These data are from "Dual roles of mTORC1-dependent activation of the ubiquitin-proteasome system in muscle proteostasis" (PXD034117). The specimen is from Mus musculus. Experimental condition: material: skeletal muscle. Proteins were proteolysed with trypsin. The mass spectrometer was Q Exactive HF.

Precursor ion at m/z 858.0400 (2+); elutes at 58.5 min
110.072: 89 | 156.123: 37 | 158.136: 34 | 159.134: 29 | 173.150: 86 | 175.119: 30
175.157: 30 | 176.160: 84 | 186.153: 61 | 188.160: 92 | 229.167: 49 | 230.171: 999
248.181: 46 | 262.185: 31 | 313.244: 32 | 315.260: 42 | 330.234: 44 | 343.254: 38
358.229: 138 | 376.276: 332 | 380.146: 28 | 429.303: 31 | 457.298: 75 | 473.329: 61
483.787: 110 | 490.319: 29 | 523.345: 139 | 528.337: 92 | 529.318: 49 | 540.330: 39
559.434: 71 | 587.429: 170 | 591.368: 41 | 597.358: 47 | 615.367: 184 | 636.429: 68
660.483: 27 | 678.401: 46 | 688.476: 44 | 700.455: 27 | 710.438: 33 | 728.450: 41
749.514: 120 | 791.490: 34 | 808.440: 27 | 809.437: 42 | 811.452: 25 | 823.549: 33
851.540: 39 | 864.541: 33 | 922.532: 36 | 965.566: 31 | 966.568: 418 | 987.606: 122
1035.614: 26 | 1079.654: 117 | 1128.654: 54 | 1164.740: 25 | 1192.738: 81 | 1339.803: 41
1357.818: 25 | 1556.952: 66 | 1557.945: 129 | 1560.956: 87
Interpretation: (tmt)-K(tmt)TYDLLFK(tmt) (0.99)
Precursor error: +1.0 ppm | Intensity explained: 55% | Protein match: Ras-related protein Rab-10 (Rab10, P61027) | Precursor neutral mass: 1714.065 Da
Peak assignments: 230.17 -> whole tag, 966.57 -> b4, 376.28 -> y1, 587.43 -> b1, 523.35 -> y2, 749.51 -> y4, 1079.65 -> b5, 483.79 -> b4^2+, 1192.74 -> b6, 559.43 -> a1, 636.43 -> y3, 1128.65 -> y7, 688.48 -> b2, 1339.80 -> b7, 540.33 -> b5^2+, 851.54 -> b3, 864.54 -> y5, 823.55 -> a3, 380.15 -> int(TYD), 660.48 -> a2, 1164.74 -> a6